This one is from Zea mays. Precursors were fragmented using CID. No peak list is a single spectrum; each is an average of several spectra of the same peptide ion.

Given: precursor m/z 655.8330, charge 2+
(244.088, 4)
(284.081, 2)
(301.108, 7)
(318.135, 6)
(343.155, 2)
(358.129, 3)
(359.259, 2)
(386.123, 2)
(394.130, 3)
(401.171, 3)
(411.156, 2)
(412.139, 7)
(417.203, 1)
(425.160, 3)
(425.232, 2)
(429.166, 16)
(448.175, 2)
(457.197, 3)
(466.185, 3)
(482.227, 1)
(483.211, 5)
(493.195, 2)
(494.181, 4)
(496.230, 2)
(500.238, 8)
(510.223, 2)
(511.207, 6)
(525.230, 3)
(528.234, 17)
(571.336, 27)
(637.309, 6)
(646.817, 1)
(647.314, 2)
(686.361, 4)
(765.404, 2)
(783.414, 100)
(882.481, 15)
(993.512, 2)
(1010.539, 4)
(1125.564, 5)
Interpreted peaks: 359.259 [y3] | 571.336 [y5] | 686.361 [y6] | 783.414 [y7] | 882.481 [y8] | 1010.539 [y9] | 1125.564 [y10] | 301.108 [b3] | 429.166 [b4] | 528.234 [b5] | 765.404 [y7-H2O] | 993.512 [y9-NH3] | 284.081 [b3-NH3] | 411.156 [b4-H2O] | 412.139 [b4-NH3] | 510.223 [b5-H2O] | 511.207 [b5-NH3] | 401.171 [a4] | 500.238 [a5] | 646.817 [p-H2O²⁺] | 647.314 [p-NH3²⁺] | 244.088 [int. DQ] | 343.155 [int. DQV] | 358.129 [int. NDQ] | 425.160 [int. PDPD] | 425.232 [int. PDVI] | 457.197 [int. NDQV] | 637.309 [int. PDPDVI]
Call: ANDQVPDPDVIK
Reliability: 99%
Formula: C56H91N15O21 | Monoisotopic mass: 1309.6514 Da | Backbone bonds with an ion: 7 of 11